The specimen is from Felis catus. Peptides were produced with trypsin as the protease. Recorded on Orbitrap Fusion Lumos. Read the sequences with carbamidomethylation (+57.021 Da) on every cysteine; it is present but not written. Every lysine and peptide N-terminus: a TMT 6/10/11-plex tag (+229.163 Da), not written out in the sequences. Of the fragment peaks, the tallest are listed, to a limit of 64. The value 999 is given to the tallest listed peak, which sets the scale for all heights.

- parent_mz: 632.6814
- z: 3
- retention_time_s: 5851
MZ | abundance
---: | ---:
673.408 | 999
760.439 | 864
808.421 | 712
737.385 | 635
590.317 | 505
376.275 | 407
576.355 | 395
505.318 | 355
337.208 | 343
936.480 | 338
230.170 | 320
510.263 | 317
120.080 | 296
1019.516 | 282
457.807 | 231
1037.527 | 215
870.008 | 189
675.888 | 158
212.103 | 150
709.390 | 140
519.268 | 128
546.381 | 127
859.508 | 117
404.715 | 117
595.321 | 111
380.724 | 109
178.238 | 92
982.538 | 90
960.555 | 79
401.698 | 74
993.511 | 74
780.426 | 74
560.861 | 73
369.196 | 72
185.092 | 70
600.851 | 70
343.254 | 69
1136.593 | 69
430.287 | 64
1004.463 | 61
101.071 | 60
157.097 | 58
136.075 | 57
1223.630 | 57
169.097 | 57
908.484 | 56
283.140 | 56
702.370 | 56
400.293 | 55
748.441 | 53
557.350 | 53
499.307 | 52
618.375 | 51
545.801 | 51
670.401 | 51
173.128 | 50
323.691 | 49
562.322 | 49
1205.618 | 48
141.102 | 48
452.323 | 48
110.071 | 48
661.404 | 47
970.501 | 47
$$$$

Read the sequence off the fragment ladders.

The precursor has m/z 632.6814 and charge 3+, which gives a neutral mass of 1895.022 Da.

y series | from C-terminus | start H2O + H+ (19.018):
y1 376.275: +357.257 = K(+229.16)
y2 505.318: +129.043 = E
y3 576.355: +71.037 = A
y4 673.408: +97.053 = P
y5 760.439: +87.031 = S
y6 859.508: +99.069 = V
y7 960.555: +101.047 = T
Delta mass, final y ion to intact peptide (MH+): 935.47 = a gap of unknown composition

b series from the N-terminal end, starting value H+ (1.007):
b1 343.254: +342.247 = L/I with the terminal +229.16
b2 430.287: +87.033 = S
b3 590.317: +160.030 = C(+57.02)
b4 737.385: +147.068 = F
b5 808.421: +71.036 = A
b6 936.480: +128.059 = Q
b7 1037.527: +101.047 = T
b8 1136.593: +99.066 = V
b9 1223.630: +87.037 = S

The spectrum matches LSCFAQTVSPAEK, whose calculated mass is 1895.023 Da. Caveat: nothing in these steps tells L from I.

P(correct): 0.99
Identified fragments: 673.408 -> y4, 760.439 -> y5, 808.421 -> b5, 737.385 -> b4, 590.317 -> b3, 376.275 -> y1, 576.355 -> y3, 505.318 -> y2, 337.208 -> y4^2+, 936.480 -> b6, 230.170 -> tag ion, 120.080 -> imm(F), 1019.516 -> b7-H2O, 1037.527 -> b7, 709.390 -> a4, 859.508 -> y6, 380.724 -> y5^2+, 960.555 -> y7, 780.426 -> a5, 185.092 -> SP internal, 343.254 -> b1, 1136.593 -> b8, 430.287 -> b2, 101.071 -> imm(Q), 157.097 -> SP-CO internal, 1223.630 -> b9, 169.097 -> PA internal, 908.484 -> a6, 562.322 -> a3, 1205.618 -> b9-H2O, 141.102 -> PA-CO internal